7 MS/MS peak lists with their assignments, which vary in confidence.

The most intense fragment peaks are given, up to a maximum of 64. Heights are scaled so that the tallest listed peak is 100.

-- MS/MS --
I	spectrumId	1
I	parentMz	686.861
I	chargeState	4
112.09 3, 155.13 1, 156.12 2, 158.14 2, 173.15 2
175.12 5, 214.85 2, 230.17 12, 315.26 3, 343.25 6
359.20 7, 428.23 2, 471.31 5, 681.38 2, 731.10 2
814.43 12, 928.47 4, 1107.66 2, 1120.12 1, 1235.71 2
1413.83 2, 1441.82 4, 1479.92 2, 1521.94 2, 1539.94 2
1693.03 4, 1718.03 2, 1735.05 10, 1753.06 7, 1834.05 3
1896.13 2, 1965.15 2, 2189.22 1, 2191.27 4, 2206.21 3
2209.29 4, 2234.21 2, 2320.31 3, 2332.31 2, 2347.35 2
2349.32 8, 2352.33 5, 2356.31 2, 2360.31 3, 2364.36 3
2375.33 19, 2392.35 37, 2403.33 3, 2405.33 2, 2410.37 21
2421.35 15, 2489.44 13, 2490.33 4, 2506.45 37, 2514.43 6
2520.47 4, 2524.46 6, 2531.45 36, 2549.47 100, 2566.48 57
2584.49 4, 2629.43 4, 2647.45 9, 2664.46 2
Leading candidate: (tmt)-IQNNDNVGK(tmt)PK(tmt)S(ph)RS(ph)PSR
Confidence: fairly confident, 90%
Calculated monoisotopic mass: 2743.4140 Da; Bond coverage: 8 of 16
Identified fragments:
- R-NH3 immonium, 112.09
- y1, 175.12
- whole tag, 230.17
- a1, 315.26
- b1, 343.25
- y3, 359.20
- y4-H3PO4, 428.23
- b2, 471.31
- b5, 814.43
- b6, 928.47
- a9, 1413.83
- b9, 1441.82
- b11, 1896.13
- b12-H3PO4, 1965.15

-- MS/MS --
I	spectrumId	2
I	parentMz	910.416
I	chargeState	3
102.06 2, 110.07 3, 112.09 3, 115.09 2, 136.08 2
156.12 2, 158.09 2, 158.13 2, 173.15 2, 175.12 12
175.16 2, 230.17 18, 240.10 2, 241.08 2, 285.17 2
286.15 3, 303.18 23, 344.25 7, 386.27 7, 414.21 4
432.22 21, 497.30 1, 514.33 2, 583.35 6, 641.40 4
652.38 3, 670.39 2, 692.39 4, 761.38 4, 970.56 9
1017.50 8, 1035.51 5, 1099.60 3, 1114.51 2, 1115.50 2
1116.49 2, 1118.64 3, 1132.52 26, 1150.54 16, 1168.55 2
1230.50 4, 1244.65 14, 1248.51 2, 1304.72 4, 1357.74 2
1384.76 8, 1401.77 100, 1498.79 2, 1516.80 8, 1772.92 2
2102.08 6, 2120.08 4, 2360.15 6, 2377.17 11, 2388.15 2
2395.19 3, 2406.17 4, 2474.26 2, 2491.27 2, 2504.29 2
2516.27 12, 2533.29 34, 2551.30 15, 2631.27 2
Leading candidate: (tmt)-RQS(ph)SSY(ph)DDPWK(tmt)ITDEQR
Confidence: doubtful, 35%
Alternatives: (tmt)-RQS(ph)SS(ph)YDDPWK(tmt)ITDEQR (doubtful, 30%); (tmt)-RQSS(ph)SY(ph)DDPWK(tmt)ITDEQR (doubtful, 15%); (tmt)-RQSS(ph)S(ph)YDDPWK(tmt)ITDEQR (doubtful, 10%)
The peaks do not settle the modification site.
Identified fragments, taking the likeliest candidate:
- E immonium, 102.06
- R-NH3 immonium, 112.09
- Y immonium, 136.08
- y1-NH3, 158.09
- y1, 175.12
- whole tag, 230.17
- y2-H2O, 285.17
- y2-NH3, 286.15
- y2, 303.18
- b1, 386.27
- y3-H2O, 414.21
- y3, 432.22
- b2-NH3, 497.30
- b2, 514.33
- b3-H3PO4, 583.35
- internal PWK(tmt), 641.40
- b4-H3PO4, 670.39
- y9-H2O²⁺, 692.39
- y6, 761.38
- internal PWK(tmt)ITD, 970.56
- y7, 1118.64
- b8-H3PO4, 1230.50
- y8, 1304.72
- y9, 1401.77
- y10-H2O, 1498.79
- y10, 1516.80

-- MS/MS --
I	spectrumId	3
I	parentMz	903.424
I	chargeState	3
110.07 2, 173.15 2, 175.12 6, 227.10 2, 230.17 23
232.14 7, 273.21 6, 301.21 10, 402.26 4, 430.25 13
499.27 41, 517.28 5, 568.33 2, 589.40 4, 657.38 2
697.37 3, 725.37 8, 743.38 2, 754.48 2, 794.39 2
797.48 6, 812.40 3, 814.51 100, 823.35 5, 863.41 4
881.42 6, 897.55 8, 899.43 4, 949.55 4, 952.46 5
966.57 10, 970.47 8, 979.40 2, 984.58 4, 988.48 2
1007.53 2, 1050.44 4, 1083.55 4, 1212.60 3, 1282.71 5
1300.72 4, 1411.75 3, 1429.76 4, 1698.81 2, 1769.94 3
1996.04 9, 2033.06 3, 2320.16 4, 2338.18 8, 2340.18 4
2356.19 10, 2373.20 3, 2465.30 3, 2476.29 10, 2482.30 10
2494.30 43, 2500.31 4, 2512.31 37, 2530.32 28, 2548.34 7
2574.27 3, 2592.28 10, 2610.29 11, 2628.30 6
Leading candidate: (tmt)-AES(ph)PESSAIESTQST(ph)PQK(tmt)GR
Confidence: fairly confident, 85%
Alternatives: (tmt)-AES(ph)PESSAIESTQS(ph)TPQK(tmt)GR (doubtful, 5%)
The peaks do not settle the modification site.
Calculated monoisotopic mass: 2707.2509 Da; Bond coverage: 7 of 19
Identified fragments, taking the likeliest candidate:
- y1, 175.12
- internal PE, 227.10
- whole tag, 230.17
- y2, 232.14
- a1, 273.21
- b1, 301.21
- a2, 402.26
- b2, 430.25
- b3-H3PO4, 499.27
- y3, 589.40
- b5-H3PO4, 725.37
- y5-NH3, 797.48
- b6-H3PO4, 812.40
- y5, 814.51
- b5, 823.35
- y6-H3PO4, 897.55
- b7-H3PO4, 899.43
- b8-H3PO4, 970.47
- b7-H2O, 979.40
- y7-H3PO4, 984.58
- y17-H3PO4²⁺, 1007.53
- b8-H2O, 1050.44
- b9-H3PO4, 1083.55
- b10-H3PO4, 1212.60
- y10-H3PO4, 1300.72
- y11-H3PO4, 1429.76

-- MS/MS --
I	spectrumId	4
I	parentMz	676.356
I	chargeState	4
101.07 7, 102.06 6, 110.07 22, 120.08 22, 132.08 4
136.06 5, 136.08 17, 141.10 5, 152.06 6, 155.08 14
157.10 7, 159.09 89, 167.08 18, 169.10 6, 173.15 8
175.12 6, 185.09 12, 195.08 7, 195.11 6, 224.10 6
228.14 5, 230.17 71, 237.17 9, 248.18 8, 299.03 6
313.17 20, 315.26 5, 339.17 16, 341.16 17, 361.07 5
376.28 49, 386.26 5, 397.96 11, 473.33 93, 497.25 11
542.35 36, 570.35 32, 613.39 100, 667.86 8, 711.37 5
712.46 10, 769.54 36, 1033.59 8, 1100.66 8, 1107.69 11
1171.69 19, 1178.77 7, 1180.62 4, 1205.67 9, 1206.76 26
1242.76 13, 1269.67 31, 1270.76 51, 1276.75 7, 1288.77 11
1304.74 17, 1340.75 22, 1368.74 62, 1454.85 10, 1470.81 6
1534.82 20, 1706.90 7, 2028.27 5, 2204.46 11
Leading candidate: (tmt)-LK(tmt)S(ph)PSM(ox)AVPSPGWVAS(ph)PK(tmt)
Confidence: fairly confident, 95%
Calculated monoisotopic mass: 2701.3924 Da; Bond coverage: 6 of 17
Identified fragments:
- internal PG, 155.08
- internal PS-CO, 157.10
- W immonium, 159.09
- internal PS-H2O, 167.08
- internal PS, 185.09
- whole tag, 230.17
- y2²⁺, 237.17
- a1, 315.26
- internal PSPG, 339.17
- internal PGW, 341.16
- y1, 376.28
- y2, 473.33
- y3-H3PO4, 542.35
- y4-H3PO4, 613.39
- y4, 711.37
- y5-H3PO4, 712.46
- b3-H3PO4, 769.54
- b5-H2O, 1033.59
- b6-H3PO4, 1100.66
- b7-H3PO4, 1171.69
- b6-H2O, 1180.62
- b7-CH4SO, 1205.67
- b7, 1269.67
- b8-H3PO4, 1270.76
- b8-CH4SO, 1304.74
- a8, 1340.75
- b8, 1368.74
- b10-H3PO4, 1454.85
- b10-H2O, 1534.82
- b12, 1706.90

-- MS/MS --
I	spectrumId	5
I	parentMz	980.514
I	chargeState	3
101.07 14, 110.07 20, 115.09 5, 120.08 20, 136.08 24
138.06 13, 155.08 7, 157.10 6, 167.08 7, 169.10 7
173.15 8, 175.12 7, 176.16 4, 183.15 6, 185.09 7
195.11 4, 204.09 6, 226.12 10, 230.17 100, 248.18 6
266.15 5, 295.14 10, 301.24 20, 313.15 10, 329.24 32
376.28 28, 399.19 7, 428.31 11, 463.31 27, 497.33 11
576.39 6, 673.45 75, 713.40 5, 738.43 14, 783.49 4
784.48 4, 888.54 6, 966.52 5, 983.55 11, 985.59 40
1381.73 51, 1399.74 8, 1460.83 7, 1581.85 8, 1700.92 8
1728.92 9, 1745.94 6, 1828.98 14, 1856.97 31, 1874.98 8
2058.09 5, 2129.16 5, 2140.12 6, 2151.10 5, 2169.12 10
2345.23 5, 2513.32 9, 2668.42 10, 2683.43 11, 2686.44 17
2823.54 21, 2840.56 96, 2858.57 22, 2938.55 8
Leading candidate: (tmt)-VVS(ph)SEGGRPSVDLSFQPSQPLSK(tmt)
Confidence: fairly confident, 85%
Alternatives: (tmt)-VVSS(ph)EGGRPSVDLSFQPSQPLSK(tmt) (doubtful, 15%)
The peaks do not settle the modification site.
Calculated monoisotopic mass: 2938.5207 Da; Bond coverage: 11 of 22; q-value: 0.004
Identified fragments, taking the likeliest candidate:
- Q immonium, 101.07
- F immonium, 120.08
- internal PS-CO, 157.10
- internal PS-H2O, 167.08
- internal PS, 185.09
- internal QP, 226.12
- whole tag, 230.17
- internal QPS-H2O, 295.14
- a1, 301.24
- internal QPS, 313.15
- b1, 329.24
- y1, 376.28
- internal PSVD, 399.19
- b2, 428.31
- y2, 463.31
- b3-H3PO4, 497.33
- y3, 576.39
- y4, 673.45
- b5-H3PO4, 713.40
- y5-H2O, 783.49
- y5-NH3, 784.48
- y6, 888.54
- b8-H3PO4, 983.55
- y7, 985.59
- b12-H3PO4, 1381.73
- y11, 1460.83
- b14-H3PO4, 1581.85
- b15-H3PO4, 1728.92
- b16-H3PO4, 1856.97
- y18, 2129.16
- b19-H3PO4, 2169.12
- y20, 2345.23
- y22-H3PO4, 2513.32

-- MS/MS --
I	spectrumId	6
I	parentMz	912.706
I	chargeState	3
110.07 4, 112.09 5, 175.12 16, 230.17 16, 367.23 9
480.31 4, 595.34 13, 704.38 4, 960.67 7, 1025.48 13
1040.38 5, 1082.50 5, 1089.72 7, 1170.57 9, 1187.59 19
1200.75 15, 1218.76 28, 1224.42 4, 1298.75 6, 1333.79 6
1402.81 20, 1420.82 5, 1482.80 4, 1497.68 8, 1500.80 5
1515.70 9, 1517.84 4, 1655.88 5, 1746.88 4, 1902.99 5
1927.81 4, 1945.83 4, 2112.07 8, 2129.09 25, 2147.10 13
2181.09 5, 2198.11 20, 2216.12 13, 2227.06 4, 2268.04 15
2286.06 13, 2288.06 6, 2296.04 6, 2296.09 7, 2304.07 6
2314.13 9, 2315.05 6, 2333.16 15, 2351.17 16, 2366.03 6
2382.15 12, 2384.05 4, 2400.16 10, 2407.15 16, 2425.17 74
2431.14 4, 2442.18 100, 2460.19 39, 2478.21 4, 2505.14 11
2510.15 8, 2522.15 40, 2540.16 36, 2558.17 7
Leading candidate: (tmt)-HLDGEEDGS(ph)SDQSQAS(ph)GTTGGRR
Confidence: doubtful, 25%
Alternatives: (tmt)-HLDGEEDGSS(ph)DQSQAS(ph)GTTGGRR (doubtful, 25%); (tmt)-HLDGEEDGSS(ph)DQS(ph)QASGTTGGRR (doubtful, 15%); (tmt)-HLDGEEDGS(ph)SDQS(ph)QASGTTGGRR (doubtful, 15%)
The peaks do not settle the modification site.
Identified fragments, taking the likeliest candidate:
- H immonium, 110.07
- R-NH3 immonium, 112.09
- y1, 175.12
- whole tag, 230.17
- b1, 367.23
- b2, 480.31
- b3, 595.34
- y7, 704.38
- b7, 1025.48
- b8, 1082.50
- y12-H3PO4, 1187.59

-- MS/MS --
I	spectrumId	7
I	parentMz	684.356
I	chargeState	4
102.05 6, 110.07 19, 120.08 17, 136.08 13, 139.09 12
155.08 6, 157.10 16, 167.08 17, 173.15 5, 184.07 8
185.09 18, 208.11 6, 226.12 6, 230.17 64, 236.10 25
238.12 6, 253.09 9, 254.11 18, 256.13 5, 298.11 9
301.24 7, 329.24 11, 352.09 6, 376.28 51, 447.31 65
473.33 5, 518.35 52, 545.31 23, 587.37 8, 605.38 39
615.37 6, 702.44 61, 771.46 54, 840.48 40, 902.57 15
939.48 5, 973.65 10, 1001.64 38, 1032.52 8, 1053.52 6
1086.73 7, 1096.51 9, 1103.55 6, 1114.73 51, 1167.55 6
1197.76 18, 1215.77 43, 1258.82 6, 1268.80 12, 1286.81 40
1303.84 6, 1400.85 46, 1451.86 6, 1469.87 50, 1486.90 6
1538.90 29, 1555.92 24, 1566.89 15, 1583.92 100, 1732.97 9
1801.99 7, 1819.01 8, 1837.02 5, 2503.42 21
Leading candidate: (tmt)-VTDK(tmt)VLTANS(ph)NPSS(ph)PSAAK(tmt)
Confidence: leaning, 70%
Alternatives: (tmt)-VTDK(tmt)VLTANSNPS(ph)S(ph)PSAAK(tmt) (doubtful, 25%)
The peaks do not settle the modification site.
Identified fragments, taking the likeliest candidate:
- internal PS-CO, 157.10
- internal PS-H2O, 167.08
- internal PS, 185.09
- whole tag, 230.17
- internal PSA-H2O, 238.12
- internal PSA, 256.13
- a1, 301.24
- b1, 329.24
- internal PSS(ph), 352.09
- y1, 376.28
- y2, 447.31
- y3, 518.35
- b3, 545.31
- y4-H2O, 587.37
- y4, 605.38
- y5, 702.44
- y6-H3PO4, 771.46
- b4, 902.57
- a5, 973.65
- b5, 1001.64
- y8, 1053.52
- a6, 1086.73
- b6, 1114.73
- b7-H2O, 1197.76
- b7, 1215.77
- a8, 1258.82
- b8-H2O, 1268.80
- b8, 1286.81
- b9, 1400.85
- b10-H3PO4, 1469.87
- b11-H3PO4, 1583.92

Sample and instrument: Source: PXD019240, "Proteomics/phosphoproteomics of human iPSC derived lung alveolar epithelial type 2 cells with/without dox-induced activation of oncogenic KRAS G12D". The analysed material came from Homo sapiens. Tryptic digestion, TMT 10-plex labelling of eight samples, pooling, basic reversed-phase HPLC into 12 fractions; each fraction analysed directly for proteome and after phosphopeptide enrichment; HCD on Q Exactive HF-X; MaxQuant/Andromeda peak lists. Protein digestion was performed with trypsin. Instrument for these spectra: Q Exactive HF-X. Fragment peaks have been charge-reduced to 1+ wherever their charge could be determined.